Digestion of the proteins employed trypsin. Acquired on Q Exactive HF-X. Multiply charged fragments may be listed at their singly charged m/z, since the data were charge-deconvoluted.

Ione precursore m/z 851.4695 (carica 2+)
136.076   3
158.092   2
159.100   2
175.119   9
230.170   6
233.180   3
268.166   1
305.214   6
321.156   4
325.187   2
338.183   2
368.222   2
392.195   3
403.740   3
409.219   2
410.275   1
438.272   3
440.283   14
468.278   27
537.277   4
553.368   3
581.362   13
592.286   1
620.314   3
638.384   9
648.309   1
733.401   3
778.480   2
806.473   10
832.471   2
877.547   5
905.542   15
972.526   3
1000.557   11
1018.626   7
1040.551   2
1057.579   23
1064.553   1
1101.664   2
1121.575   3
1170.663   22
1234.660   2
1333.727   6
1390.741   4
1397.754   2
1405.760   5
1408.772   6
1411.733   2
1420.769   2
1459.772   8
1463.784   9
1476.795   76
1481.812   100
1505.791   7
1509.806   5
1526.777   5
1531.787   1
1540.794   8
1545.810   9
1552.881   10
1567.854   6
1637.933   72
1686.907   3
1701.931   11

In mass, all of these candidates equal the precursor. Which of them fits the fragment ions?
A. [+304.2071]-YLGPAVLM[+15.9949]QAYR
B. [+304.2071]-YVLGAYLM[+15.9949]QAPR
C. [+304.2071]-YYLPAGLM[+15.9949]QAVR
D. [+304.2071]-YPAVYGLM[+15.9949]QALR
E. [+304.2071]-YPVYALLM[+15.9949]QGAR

Which one? A, [+304.2071]-YLGPAVLM[+15.9949]QAYR. Matching b and y ions: 13 for A, 3 for B, 5 for C, 3 for D and 3 for E.

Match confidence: 99%
Matched peaks: 468.278 b1+ | 1057.579 y10-CH4SO+ | 1170.663 y11-CH4SO+ | 905.542 b6+ | 440.283 a1+ | 581.362 b2+ | 1000.557 y9-CH4SO+ | 1701.931 parent+ | 806.473 b5+ | 175.119 y1+ | 638.384 b3+ | 1018.626 b7+ | 305.214 intact tag | 877.547 a6+ | 1509.806 b11-H2O+ | 537.277 y4+ | 321.156 y2-NH3+ | 1121.575 y10+ | 136.076 immonium Y | 733.401 y6-CH4SO+ | 553.368 a2+ | 392.195 y3-NH3+ | 620.314 y5-CH4SO+ | 1234.660 y11+ | 832.471 y7-CH4SO+ | 409.219 y3+ | 158.092 y1-NH3+ | 778.480 a5+ | 1101.664 b8-CH4SO+ | 325.187 GPAV internal | 338.183 y2+ | 1064.553 y9+ | 268.166 LGP internal